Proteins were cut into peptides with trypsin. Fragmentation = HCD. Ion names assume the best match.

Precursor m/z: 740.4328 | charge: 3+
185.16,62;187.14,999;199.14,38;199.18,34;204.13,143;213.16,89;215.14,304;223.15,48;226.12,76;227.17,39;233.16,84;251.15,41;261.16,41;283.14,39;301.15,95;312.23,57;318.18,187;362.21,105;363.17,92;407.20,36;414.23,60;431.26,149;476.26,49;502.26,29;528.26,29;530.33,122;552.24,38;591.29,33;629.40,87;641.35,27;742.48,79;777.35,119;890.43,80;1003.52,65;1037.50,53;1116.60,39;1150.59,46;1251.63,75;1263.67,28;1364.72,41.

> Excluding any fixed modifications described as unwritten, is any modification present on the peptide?
No.

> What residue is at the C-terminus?
K (lysine).

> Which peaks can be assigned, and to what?
- y2, 204.13
- y3, 318.18
- y4, 431.26
- y5, 530.33
- y6, 629.40
- y7, 742.48
- b2, 215.14
- b3, 362.21
- b11, 1251.63
- b12, 1364.72
- y3-17, 301.15
- y4-17, 414.23
- a2, 187.14
- internal LV-28, 185.16
- internal VV, 199.14
- internal LI-28, 199.18
- internal LV, 213.16
- internal HI-28, 223.15
- internal PQ, 226.12
- internal LI, 227.17
- internal IF-28, 233.16
- internal HI, 251.15
- internal IF, 261.16
- internal LVV, 312.23
- internal PQH, 363.17
- internal LPQH, 476.26
- internal PQHID, 591.29

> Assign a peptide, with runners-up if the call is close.
TIFLPQHIDADLILVVLNGK
Assignment confidence: 99%

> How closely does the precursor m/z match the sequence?
Computed m/z 740.4315, giving +1.8 ppm error.

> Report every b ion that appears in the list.
b2, b3, b11 and b12.

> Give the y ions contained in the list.
y2, y3, y4, y5, y6 and y7.